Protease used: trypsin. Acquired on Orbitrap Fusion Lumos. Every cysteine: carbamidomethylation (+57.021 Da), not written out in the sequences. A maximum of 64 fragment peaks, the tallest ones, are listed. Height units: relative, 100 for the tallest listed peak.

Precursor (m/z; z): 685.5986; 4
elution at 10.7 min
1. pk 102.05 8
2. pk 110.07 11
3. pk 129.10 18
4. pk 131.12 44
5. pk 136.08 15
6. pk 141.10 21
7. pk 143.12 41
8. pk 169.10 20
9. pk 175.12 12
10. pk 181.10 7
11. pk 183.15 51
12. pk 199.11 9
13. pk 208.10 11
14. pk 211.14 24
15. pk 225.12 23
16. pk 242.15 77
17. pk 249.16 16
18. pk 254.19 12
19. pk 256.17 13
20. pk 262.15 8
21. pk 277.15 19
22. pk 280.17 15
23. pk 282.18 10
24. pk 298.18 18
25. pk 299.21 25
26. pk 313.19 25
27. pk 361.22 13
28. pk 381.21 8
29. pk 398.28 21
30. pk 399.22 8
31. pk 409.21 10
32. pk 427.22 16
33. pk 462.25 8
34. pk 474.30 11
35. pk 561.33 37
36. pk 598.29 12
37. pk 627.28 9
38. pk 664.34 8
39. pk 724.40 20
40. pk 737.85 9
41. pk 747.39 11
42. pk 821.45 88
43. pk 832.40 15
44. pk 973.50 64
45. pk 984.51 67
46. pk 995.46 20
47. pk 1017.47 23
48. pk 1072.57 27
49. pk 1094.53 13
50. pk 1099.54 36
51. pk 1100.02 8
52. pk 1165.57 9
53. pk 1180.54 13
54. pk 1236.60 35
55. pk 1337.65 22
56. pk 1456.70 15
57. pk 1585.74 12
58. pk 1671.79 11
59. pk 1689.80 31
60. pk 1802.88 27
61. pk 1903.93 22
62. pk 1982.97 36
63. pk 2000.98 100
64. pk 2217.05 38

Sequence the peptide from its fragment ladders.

In neutral form, the 4+ precursor at m/z 685.5986 has a mass of 2738.365 Da.

y series, reading in from the C-terminus, initial value water plus a proton (19.018):
y1 175.12: +156.10 = R
y2 262.15: +87.03 = S
y3 361.22: +99.07 = V
y4 474.30: +113.08 = L/I
y5 561.33: +87.03 = S
y6 724.40: +163.07 = Y
y7 821.45: +97.05 = P
y8 984.51: +163.06 = Y
y9 1099.54: +115.03 = D
y10 1236.60: +137.06 = H
y11 1337.65: +101.05 = T
y ion 1689.80: +352.15 = residues not identified by this step
y ion 1802.88: +113.08 = L/I
y ion 1903.93: +101.05 = T
y ion 2000.98: +97.05 = P
y ion 2217.05: +216.07 = a gap (could be D + T, or E + S, in either order)
Beyond the last y ion, up to the whole peptide (MH+): 522.32 = residues not identified by this step

b series (read from the N-terminus; start 1.007, a proton):
b2 242.15: +241.14 = a gap (could be L/I + Q, in either order)
b3 313.19: +71.04 = A

b 313.19 plus y 2217.05 differs from the neutral mass plus two protons by 210.14 = a gap (could be L/I + P, in either order)

Together the steps give [gap 241.14]A[gap 210.14][gap 216.07]PTL[gap 352.15]THDYPYSLVSR, with each open stretch written as its mass. I and L are not distinguished.

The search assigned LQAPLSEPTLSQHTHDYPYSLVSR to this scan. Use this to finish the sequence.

The gap of 241.14 is LQ, calculated 241.143.
The gap of 210.14 is PL, calculated 210.137.
The gap of 216.07 is SE, calculated 216.075.
The gap of 352.15 is SQH, calculated 352.150.
The whole peptide comes to 2738.366 Da, against 2738.365 measured.

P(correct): 0.99
Ion assignments: 175.12 y_1+, 262.15 y_2+, 361.22 y_3+, 474.30 y_4+, 561.33 y_5+, 724.40 y_6+, 821.45 y_7+, 984.51 y_8+, 1099.54 y_9+, 1236.60 y_10+, 1337.65 y_11+, 737.85 y_12++, 1689.80 y_14+, 1802.88 y_15+, 1903.93 y_16+, 2000.98 y_17+, 2217.05 y_19+, 1165.57 y_20++, 242.15 b_2+, 313.19 b_3+, 1456.70 y_12-H2O+, 1585.74 y_13-NH3+, 1671.79 y_14-H2O+, 1982.97 y_17-H2O+, 1100.02 y_19-H2O++, 225.12 b_2-NH3+, 141.10 internal AP-CO, 169.10 internal AP, 181.10 internal PT-H2O, 183.15 internal PL-CO, 199.11 internal PT, 211.14 internal PL, 280.17 internal PLS-H2O, 282.18 internal APL, 298.18 internal PLS, 399.22 internal PTLS, 427.22 internal PLSE, 664.34 internal PTLSQH, 102.05 Imm-E, 110.07 Imm-H, 136.08 Imm-Y